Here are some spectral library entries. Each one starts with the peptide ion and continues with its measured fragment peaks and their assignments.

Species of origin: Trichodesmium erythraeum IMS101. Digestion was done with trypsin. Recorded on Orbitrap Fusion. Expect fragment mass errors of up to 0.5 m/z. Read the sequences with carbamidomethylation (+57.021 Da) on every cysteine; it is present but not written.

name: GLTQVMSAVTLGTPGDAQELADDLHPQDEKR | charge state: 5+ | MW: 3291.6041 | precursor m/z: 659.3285
      m/z Intensity Annotation
    159.1       147
    173.2       325
    175.1       300        y1
    183.1       190
    187.1       271
    201.1       139
    227.1       118
    230.1       130
    235.1       150
    249.7       171
    258.1       122
    260.2       194
    270.1       197
    271.1       182
    302.1       132
    303.2       130
    326.2       141
    341.2       156
    346.1       141
    401.3       126
    416.2       120
    432.3       167        y3
    470.2       134
    481.2       233    b5-H2O
    498.3       764
    499.3       220
    500.3       131
    528.7       278
    529.3       170    y4-H2O
    552.3       126
    559.3       155
    561.0       164
    569.3       271    y9(2+)
    587.2       156
    626.3       753
    626.8       142
    627.4       199
    662.3       291
    662.7       214
    663.3       122
    679.1       322 y18(3+) or b14(2+)
    718.8       176
    719.3       159
    731.4       174
    755.4       340
    756.3       130
    770.3       147    b8-H2O
    772.4       999        y6
    773.4       485 y6 isotope
    774.4       167
    775.4       164
    783.3       350   y13(2+)
    784.4       172
    794.3       131
    797.4       119
    846.4       578
    868.4       118
    870.4       536    b9-NH3
    871.4       151 b9-NH3 isotope
    896.4       164
    909.4       123        y7
    959.5       172
    999.4       150
   1056.5       134
Est. probability: 0.99